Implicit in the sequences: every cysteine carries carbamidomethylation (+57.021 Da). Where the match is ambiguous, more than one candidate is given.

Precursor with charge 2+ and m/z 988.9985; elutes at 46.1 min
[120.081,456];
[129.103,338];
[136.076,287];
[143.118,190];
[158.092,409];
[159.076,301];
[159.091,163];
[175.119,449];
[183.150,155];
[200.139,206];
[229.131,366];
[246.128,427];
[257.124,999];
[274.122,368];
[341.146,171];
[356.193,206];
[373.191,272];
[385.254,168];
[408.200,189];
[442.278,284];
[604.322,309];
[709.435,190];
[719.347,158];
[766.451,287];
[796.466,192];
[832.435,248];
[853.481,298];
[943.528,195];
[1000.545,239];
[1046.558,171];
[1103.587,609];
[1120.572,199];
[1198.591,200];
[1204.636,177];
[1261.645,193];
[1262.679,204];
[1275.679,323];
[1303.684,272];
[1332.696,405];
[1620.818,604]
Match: LSSQEESIGTLLDGIVCR
Reliability: good, 90%
Theoretical neutral mass: 1975.9885 Da | Bonds covered: 7 of 17 | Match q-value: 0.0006
Matched peaks:
[120.081,456] "?";
[129.103,338] "?";
[136.076,287] "?";
[143.118,190] "?";
[158.092,409] "y1-NH3";
[159.076,301] "?";
[159.091,163] "?";
[175.119,449] "y1";
[183.150,155] "?";
[200.139,206] "?";
[229.131,366] "?";
[246.128,427] "?";
[257.124,999] "?";
[274.122,368] "?";
[341.146,171] "?";
[356.193,206] "?";
[373.191,272] "IVC internal";
[385.254,168] "?";
[408.200,189] "?";
[442.278,284] "?";
[604.322,309] "y5";
[709.435,190] "?";
[719.347,158] "y6";
[766.451,287] "?";
[796.466,192] "?";
[832.435,248] "y7";
[853.481,298] "?";
[943.528,195] "?";
[1000.545,239] "?";
[1046.558,171] "y9";
[1103.587,609] "y10";
[1120.572,199] "?";
[1198.591,200] "?";
[1204.636,177] "?";
[1261.645,193] "?";
[1262.679,204] "?";
[1275.679,323] "?";
[1303.684,272] "y12";
[1332.696,405] "?";
[1620.818,604] "?"

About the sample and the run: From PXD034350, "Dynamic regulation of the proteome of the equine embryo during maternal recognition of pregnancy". Sample from Equus caballus. Experimental condition: material: embryo (conceptus). Digestion of the proteins employed trypsin. MS2 spectra: HCD, acquired on Q Exactive HF.